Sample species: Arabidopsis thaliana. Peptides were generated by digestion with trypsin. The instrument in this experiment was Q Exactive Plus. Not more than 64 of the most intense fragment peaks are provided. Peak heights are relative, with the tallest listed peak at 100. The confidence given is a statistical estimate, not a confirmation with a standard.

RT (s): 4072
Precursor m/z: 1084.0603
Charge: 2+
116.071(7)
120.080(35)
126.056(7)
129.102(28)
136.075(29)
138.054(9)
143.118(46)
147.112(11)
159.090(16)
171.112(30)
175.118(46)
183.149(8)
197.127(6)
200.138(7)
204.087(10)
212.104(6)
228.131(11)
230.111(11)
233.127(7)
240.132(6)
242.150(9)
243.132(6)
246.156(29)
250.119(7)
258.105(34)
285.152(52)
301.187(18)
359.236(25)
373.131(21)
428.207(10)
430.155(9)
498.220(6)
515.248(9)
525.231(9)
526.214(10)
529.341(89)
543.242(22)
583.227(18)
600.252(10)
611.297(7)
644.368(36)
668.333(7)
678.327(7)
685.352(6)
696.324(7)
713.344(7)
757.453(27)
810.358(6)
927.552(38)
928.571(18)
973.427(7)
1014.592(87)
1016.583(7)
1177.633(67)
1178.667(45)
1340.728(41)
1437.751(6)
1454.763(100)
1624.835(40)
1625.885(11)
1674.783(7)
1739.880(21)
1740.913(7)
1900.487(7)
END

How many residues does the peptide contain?
Length: 20 residues.

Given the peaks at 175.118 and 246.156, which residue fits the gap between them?
Taking the difference yields 71.038, in agreement with alanine (A), residue mass 71.037.

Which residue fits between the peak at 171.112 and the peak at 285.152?
That is a gap of 114.040, so it matches asparagine (N) (residue mass 114.043).

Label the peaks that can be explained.
175.118 y1, 246.156 y2, 359.236 y3, 529.341 y5, 644.368 y6, 757.453 y7, 927.552 y9, 1014.592 y10, 1177.633 y11, 1340.728 y12, 1454.763 y13, 1624.835 y15, 1739.880 y16, 171.112 b2, 285.152 b3, 428.207 b4, 543.242 b5, 600.252 b6, 713.344 b7, 1437.751 y13-17, 525.231 b5-18, 526.214 b5-17, 583.227 b6-17, 696.324 b7-17, 810.358 b8-17, 973.427 b9-17, 143.118 a2, 200.138 internal IN-28, 228.131 internal IN, 230.111 internal NE(+14.02)-28, 258.105 internal NE(+14.02), 373.131 internal NE(+14.02)D, 430.155 internal NE(+14.02)DG, 136.075 imm Y

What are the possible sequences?
GINE(+14.02)DGINYYSGLIDGLIAR 90%

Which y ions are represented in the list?
y1, y2, y3, y5, y6, y7, y9, y10, y11, y12, y13, y15 and y16.

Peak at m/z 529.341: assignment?
Ion: y5. m/z: 529.341. Corresponds to the last 5 residues (GLIAR), charge 1+.